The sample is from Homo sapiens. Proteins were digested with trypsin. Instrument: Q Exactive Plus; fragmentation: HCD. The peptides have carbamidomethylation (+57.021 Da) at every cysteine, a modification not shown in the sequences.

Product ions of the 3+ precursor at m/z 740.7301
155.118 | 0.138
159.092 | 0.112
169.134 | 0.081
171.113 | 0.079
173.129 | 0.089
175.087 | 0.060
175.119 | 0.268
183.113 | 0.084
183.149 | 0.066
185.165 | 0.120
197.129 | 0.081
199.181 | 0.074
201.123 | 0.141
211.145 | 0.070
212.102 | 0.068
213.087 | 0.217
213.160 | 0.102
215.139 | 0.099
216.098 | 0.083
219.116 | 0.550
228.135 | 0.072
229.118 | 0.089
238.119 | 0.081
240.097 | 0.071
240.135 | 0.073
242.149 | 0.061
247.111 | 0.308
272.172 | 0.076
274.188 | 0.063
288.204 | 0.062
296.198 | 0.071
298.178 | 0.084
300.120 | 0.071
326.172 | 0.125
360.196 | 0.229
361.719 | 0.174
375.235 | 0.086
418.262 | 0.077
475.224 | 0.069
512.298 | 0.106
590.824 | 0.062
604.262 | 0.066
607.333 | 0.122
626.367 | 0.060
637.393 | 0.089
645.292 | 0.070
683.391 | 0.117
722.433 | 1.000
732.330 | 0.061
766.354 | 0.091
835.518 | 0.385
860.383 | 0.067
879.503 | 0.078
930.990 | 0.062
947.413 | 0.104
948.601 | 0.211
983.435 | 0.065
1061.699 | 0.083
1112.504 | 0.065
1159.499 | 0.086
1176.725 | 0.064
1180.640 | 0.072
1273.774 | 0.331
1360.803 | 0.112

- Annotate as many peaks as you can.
  175.119 y1; 288.204 y2; 375.235 y3; 512.298 y4; 722.433 y6; 361.719 y6++; 835.518 y7; 418.262 y7++; 948.601 y8; 1061.699 y9; 1176.725 y10; 1273.774 y11; 637.393 y11++; 1360.803 y12; 930.990 y16++; 247.111 b2; 360.196 b3; 475.224 b4; 604.262 b5; 732.330 b6; 860.383 b7; 947.413 b8; 1159.499 b10; 183.113 b2-CH4SO; 296.198 b3-CH4SO; 219.116 a2; 173.129 int(SL-CO); 183.149 int(LP-CO); 185.165 int(VI-CO); 201.123 int(SL); 211.145 int(LP); 213.087 int(PD); 213.160 int(VI); 216.098 int(QS); 229.118 int(ID); 300.120 int(SPD); 326.172 int(PDI)

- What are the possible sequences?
    M[Oxidation]VIDEQQSPDIILPIHSLR - 99%